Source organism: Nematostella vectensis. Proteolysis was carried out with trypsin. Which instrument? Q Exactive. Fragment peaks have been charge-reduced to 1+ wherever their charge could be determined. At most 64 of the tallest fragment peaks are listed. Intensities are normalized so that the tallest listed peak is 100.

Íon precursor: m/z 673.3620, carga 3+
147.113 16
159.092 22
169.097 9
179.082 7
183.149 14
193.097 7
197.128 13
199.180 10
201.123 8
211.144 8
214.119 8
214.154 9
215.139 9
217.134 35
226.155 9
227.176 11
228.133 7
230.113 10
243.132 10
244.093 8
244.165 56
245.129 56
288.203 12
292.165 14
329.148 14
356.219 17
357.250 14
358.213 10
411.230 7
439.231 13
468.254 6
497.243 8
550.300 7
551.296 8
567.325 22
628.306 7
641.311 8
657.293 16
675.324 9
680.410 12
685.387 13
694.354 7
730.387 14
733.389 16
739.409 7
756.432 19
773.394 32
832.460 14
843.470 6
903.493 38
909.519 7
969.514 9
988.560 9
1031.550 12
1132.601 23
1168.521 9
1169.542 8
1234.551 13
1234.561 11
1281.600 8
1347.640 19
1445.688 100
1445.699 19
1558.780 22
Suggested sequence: (+43.01)-YKPAGNVLTQFADNVLPK
Certainty: doubtful
Assignments: 147.11 is y1 | 179.08 is a1 | 226.16 is y2-H2O | 243.13 is b4-H2O++ | 244.17 is y2 | 329.15 is DNV internal | 357.25 is y3 | 439.23 is PAGNV internal | 657.29 is b6-NH3 | 685.39 is y6 | 773.39 is b7 | 903.49 is y8 | 969.51 is b9-H2O | 1031.55 is y9 | 1132.60 is y10